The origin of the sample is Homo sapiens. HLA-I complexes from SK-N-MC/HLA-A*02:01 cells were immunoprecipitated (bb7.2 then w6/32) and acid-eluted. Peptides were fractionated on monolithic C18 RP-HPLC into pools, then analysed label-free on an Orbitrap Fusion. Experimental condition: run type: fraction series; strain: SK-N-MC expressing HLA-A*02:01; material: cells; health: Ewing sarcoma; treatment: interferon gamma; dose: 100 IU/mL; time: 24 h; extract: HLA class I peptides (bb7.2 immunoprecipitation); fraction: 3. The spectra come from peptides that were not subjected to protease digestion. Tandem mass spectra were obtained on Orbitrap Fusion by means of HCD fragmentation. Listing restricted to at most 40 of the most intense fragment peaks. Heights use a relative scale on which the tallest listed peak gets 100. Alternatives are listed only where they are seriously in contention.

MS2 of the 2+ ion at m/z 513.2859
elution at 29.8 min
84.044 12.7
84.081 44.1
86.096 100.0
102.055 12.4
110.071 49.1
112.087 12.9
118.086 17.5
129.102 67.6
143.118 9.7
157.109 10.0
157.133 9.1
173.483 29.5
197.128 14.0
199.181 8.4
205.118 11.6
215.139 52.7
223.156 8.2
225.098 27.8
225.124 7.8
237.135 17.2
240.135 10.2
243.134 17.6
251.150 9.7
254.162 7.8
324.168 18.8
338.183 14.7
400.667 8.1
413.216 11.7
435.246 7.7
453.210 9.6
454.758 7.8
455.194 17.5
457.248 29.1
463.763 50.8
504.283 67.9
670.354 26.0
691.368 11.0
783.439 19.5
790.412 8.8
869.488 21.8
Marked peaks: 670.354 is y6+, 783.439 is y7+, 243.134 is b2+, 225.124 is b2-H2O+, 790.412 is b7-H2O+, 102.055 is a1+, 215.139 is a2+, 504.283 is precursor-H2O++, 225.098 is SH internal, 237.135 is HV internal, 324.168 is SHV internal, 338.183 is ISH internal, 453.210 is SHVE internal, 84.044 is imm E-H2O, 84.081 is imm K-NH3, 86.096 is imm L/I, 110.071 is imm H
Best candidate: ELISHVEKA [0.40] or TLDNILSHI [0.10]